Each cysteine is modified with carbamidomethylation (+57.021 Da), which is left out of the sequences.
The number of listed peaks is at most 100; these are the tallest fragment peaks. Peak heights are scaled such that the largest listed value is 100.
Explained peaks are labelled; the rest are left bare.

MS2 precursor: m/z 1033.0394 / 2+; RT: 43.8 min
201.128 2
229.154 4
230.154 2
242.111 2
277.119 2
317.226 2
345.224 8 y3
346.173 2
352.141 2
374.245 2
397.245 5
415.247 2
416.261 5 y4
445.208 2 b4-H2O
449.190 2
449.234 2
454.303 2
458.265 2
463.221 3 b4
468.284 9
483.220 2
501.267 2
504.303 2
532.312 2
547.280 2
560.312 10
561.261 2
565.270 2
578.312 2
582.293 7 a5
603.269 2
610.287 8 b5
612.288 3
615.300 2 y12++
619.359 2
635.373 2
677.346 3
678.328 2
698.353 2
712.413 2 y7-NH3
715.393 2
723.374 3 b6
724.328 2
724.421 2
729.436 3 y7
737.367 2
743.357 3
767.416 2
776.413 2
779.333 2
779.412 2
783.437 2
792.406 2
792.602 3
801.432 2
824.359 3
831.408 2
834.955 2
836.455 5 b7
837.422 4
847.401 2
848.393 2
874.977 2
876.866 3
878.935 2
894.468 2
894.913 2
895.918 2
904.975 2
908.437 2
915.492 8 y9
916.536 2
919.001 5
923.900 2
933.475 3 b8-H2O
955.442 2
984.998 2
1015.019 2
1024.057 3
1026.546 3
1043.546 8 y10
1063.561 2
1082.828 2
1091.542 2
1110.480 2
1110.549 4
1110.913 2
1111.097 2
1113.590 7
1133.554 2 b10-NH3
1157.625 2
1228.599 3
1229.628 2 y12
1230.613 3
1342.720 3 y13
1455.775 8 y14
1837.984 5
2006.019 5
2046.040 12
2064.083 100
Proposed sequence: LYGEFLIN(deam)AQGEDVVAGIR
Est. probability: 65%
Also possible: LYGEFLINAQGEDVVAGIR with an M+1 precursor (confidence 20%)
Deamidation and a 13C precursor both add about 1 Da.
Protein match: Pyruvate, phosphate dikinase (CCNA_01538, A0A0H3C7L8) | Species: Caulobacter vibrioides | Observed mass: 2064.064 Da

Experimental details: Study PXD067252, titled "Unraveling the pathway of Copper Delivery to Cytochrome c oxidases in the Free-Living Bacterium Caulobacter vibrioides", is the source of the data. Material from Caulobacter vibrioides NA1000 was analysed. The sample: strain: NA1000; material: whole cells. Peptides were produced with trypsin as the protease. Spectra were acquired on timsTOF Pro.